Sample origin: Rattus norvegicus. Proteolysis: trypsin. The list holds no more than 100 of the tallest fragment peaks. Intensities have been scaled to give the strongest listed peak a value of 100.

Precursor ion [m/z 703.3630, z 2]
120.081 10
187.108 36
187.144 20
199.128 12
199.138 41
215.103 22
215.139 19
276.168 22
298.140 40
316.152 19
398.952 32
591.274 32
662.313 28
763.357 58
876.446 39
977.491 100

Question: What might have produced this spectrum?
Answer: DVTITLTAGEETR
Confidence: high
Alternative assignments: -

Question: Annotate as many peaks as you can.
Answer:
ion	m/z
y2	276.168
y5	591.274
y6	662.313
y7	763.357
y8	876.446
y9	977.491
b2	215.103
b3	316.152
b3-H2O	298.140
a2	187.108
int TI-CO	187.144
int TI	215.139

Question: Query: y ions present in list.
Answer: y2, y5, y6, y7, y8 and y9.